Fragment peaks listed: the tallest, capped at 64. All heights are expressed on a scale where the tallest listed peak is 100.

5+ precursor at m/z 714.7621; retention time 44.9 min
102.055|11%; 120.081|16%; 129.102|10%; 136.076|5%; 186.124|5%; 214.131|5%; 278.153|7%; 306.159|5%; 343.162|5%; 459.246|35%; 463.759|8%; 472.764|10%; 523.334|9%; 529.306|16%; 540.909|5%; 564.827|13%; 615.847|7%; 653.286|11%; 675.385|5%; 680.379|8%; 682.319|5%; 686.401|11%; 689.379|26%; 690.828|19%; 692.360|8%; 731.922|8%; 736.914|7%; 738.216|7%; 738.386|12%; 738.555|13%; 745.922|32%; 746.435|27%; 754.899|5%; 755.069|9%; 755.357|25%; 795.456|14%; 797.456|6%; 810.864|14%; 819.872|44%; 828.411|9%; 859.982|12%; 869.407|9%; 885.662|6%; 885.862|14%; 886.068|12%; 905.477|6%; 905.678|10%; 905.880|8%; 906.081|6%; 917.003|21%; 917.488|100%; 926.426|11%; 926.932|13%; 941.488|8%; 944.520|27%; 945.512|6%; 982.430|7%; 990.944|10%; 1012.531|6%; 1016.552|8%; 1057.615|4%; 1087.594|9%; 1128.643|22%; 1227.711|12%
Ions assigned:
  278.153 y(2)+
  828.411 y(7)+
  941.488 y(8)+
  1012.531 y(9)+
  690.828 y(13)++
  755.357 y(14)++
  819.872 y(15)++
  869.407 y(16)++
  926.426 y(17)++
  990.944 y(18)++
  214.131 b(2)+
  523.334 b(5)+
  686.401 b(6)+
  615.847 b(11)++
  689.379 b(12)++
  745.922 b(13)++
  795.456 b(14)++
  859.982 b(15)++
  917.003 b(16)++
  129.102 y(1)-H2O+
  682.319 y(13)-NH3++
  810.864 y(15)-H2O++
  982.430 y(18)-NH3++
  797.456 b(7)-NH3+
  680.379 b(12)-H2O++
  736.914 b(13)-H2O++
  343.162 internal VEN
  459.246 internal HAIH
  102.055 immonium E
  120.081 immonium F
  136.076 immonium Y
  926.932 y(17)++ M+1
Call: GRPVIYKLTDSFLVENVEEGCAHAIHNAEVMK
P(correct): 50%
Other possibilities: GRPVIYKLTDSFLVENVEEGCAHALHNAEVMK (50%)
Further peaks fit a co-eluting peptide: TRLPLDTFIAVPQEAFGLR (3+), giving y(8)+ 917.488, b(8)+ 944.520, y(9)+ 1016.552, y(10)+ 1087.594, b(10)+ 1128.643, b(11)+ 1227.711

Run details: The sample analysed here came from Akkermansia muciniphila ATCC BAA-835. The sample: strain: MucT (ATCC BAA-835); material: cells; medium: basal medium; treatment: vehicle control; time: 12 h. The protease used was trypsin. Instrument: Orbitrap Exploris 480; fragmentation: HCD.